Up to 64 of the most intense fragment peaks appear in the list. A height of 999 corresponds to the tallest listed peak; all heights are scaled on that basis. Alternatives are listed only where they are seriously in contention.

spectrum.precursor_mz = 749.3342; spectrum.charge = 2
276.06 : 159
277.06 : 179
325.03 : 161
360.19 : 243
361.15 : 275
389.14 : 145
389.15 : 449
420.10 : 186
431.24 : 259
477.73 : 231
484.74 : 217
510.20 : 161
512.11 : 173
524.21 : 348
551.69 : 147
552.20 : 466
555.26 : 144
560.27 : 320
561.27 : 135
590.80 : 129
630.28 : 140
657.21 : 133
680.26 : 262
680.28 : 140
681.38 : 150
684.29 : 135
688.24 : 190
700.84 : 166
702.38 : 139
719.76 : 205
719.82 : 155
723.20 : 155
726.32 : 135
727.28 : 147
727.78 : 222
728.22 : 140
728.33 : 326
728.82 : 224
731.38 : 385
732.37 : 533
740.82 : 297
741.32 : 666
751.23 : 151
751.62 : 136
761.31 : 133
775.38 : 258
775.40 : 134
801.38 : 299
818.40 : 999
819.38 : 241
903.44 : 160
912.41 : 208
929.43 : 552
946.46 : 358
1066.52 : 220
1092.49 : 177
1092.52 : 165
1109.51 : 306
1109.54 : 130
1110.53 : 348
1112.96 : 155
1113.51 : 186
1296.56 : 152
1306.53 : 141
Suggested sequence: C[Carbamidomethyl]DIYQSK[Carbamyl]EAGQR
Match confidence: 90%
Modifications: carbamidomethylation on C1 and carbamylation on K7 | Calculated monoisotopic mass: 1496.6678 Da | Error: -9.3 ppm | Bond coverage: 8 of 11 | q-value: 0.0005 | Neutral mass: 1496.654 Da
Ions assigned: y7+ (818.40); y8-NH3+ (929.43); b4+ (552.20); b3+ (389.15); y6+ (731.38); y8+ (946.46); a4+ (524.21); y5+ (560.27); y7-NH3+ (801.38); precursor-NH3++ (740.82); a3+ (361.15); b5+ (680.26); y4+ (431.24); y3+ (360.19); y9-NH3+ (1092.52); b2+ (276.06); y9++ (555.26); b11-NH3+ (1306.53); y9+ (1109.54)

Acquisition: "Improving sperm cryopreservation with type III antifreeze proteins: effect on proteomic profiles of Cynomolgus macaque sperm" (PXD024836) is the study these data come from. Sample conditions: organism: Macaca fascicularis; material: sperm. The protein sample was treated with trypsin for digestion. Spectra were acquired on timsTOF Pro.